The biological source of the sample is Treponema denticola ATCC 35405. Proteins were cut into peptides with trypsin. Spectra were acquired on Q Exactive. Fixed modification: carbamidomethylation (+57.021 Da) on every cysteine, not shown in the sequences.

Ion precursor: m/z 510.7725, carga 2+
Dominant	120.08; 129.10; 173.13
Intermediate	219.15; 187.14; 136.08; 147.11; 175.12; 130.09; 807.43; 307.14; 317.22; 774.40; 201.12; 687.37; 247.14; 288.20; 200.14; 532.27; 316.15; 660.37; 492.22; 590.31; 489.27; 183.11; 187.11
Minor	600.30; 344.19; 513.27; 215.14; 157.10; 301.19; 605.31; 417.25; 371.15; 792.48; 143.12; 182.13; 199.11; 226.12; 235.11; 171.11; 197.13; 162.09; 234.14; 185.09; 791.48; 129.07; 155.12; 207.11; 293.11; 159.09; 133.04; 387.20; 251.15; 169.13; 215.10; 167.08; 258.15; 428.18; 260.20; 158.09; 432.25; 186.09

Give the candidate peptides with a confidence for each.
VFSPTGN[Deamidated]GIK
Assignment confidence: 0.99
Other possibilities: n/a

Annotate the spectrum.
120.08 -> Imm-F | 129.10 -> y1-H2O | 219.15 -> a2 | 147.11 -> y1 | 130.09 -> y1-NH3 | 317.22 -> y3 | 774.40 -> y8 | 687.37 -> y7 | 247.14 -> b2 | 532.27 -> b5 | 590.31 -> y6 | 489.27 -> y5 | 344.19 -> y7^2 | 371.15 -> int PTGN[Deamidated] | 428.18 -> int PTGN[Deamidated]G | 260.20 -> y2 | 432.25 -> y4

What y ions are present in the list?
y1, y2, y3, y4, y5, y6, y7 and y8.

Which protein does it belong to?
OmpA family protein (TDE_2028, Q73L37), residues 999 to 1008.